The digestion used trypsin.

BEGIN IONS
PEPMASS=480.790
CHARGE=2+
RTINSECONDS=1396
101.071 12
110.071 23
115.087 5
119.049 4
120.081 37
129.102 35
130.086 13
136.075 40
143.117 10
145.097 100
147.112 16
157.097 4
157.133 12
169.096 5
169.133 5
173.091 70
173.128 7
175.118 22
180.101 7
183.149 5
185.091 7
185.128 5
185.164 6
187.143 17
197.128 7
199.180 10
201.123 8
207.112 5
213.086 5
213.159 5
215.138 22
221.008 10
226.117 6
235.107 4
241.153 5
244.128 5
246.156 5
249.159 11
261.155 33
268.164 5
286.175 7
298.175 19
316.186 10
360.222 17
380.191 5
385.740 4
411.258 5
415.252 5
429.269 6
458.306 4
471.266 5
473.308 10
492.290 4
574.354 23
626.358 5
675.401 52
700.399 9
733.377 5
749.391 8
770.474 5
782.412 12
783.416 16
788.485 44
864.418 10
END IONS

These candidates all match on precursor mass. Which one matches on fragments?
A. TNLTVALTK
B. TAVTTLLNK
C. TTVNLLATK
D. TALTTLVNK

D, that is, TALTTLVNK. The number of matched b and y ions is 1 for A, 4 for B, 1 for C and 9 for D.

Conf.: secure
Marked peaks: 147.11 y1; 261.16 y2; 360.22 y3; 473.31 y4; 574.35 y5; 675.40 y6; 788.49 y7; 173.09 b2; 286.18 b3; 129.10 y1-H2O; 130.09 y1-NH3; 244.13 y2-NH3; 770.47 y7-H2O; 385.74 y7-H2O++; 268.16 b3-H2O; 145.10 a2; 157.13 internal AL-CO; 185.13 internal AL; 185.16 internal LV-CO; 187.14 internal LT-CO; 197.13 internal LT-H2O; 213.16 internal LV; 215.14 internal LT; 298.18 internal LTT-H2O; 316.19 internal LTT; 415.25 internal TTLV; 429.27 internal LTTL